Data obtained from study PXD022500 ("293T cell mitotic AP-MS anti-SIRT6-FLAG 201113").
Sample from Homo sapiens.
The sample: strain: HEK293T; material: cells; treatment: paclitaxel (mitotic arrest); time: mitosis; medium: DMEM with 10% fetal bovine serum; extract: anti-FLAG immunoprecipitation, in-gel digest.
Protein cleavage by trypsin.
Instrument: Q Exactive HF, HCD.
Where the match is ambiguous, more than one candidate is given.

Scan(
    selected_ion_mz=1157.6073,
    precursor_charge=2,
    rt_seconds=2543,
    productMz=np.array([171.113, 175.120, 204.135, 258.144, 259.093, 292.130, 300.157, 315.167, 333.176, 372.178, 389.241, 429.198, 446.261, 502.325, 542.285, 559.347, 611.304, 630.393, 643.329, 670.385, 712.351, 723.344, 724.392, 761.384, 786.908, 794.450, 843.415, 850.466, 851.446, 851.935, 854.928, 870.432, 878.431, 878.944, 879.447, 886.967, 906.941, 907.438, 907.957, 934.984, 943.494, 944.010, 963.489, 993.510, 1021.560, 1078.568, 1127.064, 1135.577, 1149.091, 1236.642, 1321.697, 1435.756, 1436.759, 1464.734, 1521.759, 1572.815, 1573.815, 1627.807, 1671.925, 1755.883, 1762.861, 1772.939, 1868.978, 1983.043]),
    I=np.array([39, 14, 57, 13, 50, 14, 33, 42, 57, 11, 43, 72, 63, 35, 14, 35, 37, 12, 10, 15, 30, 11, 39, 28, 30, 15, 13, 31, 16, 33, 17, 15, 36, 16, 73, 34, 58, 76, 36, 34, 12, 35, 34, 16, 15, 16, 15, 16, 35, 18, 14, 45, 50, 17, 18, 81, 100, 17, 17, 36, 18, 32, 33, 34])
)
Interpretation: GLEEITVHNKDEVYQILEK(cam), moderate, 65%; GLEEITVHNKDEVYQILE(cam)K, very weak, 10%
Observed mass: 2313.200 Da
Labelled peaks (first sequence):
m/z 204.135: y1+ +K(cam)
m/z 333.176: y2+ +E
m/z 446.261: y3+ +L
m/z 559.347: y4+ +I
m/z 850.466: y6+ +YQ
m/z 1078.568: y8+ +EV
m/z 1321.697: y10+ +KD
m/z 1435.756: y11+ +N
m/z 1572.815: y12+ +H
m/z 786.908: y12++
m/z 1772.939: y14+ +TV
m/z 886.967: y14++
m/z 943.494: y15++ +I
m/z 171.113: b2+ +GL
m/z 300.157: b3+ +E
m/z 429.198: b4+ +E
m/z 542.285: b5+ +I
m/z 643.329: b6+ +T
m/z 879.447: b8+ +VH
m/z 993.510: b9+ +N
m/z 1236.642: b11+ +KD
m/z 1464.734: b13+ +EV
m/z 1627.807: b14+ +Y
m/z 1755.883: b15+ +Q
m/z 878.431: b15++
m/z 934.984: b16++ +I
m/z 315.167: y2-H2O+
m/z 670.385: y5-NH3+
m/z 1868.978: y15-NH3+
m/z 724.392: b7-H2O+
m/z 1149.091: prec-NH3++
m/z 259.093: int(EE)
m/z 292.130: int(YQ)
m/z 372.178: int(LEE)
m/z 1436.759: y11+ iso1
m/z 1573.815: y12+ iso1